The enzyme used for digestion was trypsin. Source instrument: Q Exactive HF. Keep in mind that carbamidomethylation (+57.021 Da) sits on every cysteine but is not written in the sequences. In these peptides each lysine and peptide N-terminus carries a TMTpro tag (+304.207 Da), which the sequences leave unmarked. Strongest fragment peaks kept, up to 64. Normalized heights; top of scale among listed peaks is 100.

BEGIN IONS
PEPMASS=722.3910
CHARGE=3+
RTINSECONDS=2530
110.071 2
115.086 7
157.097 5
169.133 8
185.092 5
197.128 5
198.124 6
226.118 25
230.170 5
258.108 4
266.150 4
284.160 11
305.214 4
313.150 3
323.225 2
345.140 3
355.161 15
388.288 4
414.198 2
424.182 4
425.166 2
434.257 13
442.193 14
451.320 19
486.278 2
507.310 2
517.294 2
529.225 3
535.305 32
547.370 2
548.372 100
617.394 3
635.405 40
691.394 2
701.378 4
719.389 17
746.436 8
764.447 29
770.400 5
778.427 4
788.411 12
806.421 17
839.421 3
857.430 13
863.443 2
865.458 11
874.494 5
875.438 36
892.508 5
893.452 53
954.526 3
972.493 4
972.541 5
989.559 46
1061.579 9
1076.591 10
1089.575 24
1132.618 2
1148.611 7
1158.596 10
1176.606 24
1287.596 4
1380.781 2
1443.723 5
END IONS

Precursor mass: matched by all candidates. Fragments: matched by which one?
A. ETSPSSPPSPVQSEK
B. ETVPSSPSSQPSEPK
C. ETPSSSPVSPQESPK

Selected: C, ETPSSSPVSPQESPK.

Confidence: 99%
Identified fragments: 451.320 y1; 548.372 y2; 635.405 y3; 764.447 y4; 892.508 y5; 989.559 y6; 1076.591 y7; 434.257 b1; 535.305 b2; 719.389 b4; 806.421 b5; 893.452 b6; 1089.575 b8; 1176.606 b9; 617.394 y3-H2O; 746.436 y4-H2O; 874.494 y5-H2O; 486.278 y6-H2O++; 517.294 b2-H2O; 701.378 b4-H2O; 788.411 b5-H2O; 875.438 b6-H2O; 972.493 b7-H2O; 1158.596 b9-H2O; 507.310 a2; 691.394 a4; 778.427 a5; 865.458 a6; 1061.579 a8; 1148.611 a9; 157.097 internal-PS-CO; 169.133 internal-PV-CO; 185.092 internal-PS; 197.128 internal-PV; 198.124 internal-PQ-CO; 226.118 internal-PQ; 258.108 internal-QE; 266.150 internal-SPV-H2O; 284.160 internal-SPV; 313.150 internal-SPQ; 345.140 internal-QES; 355.161 internal-PQE; 442.193 internal-SPQE; 305.214 intact tag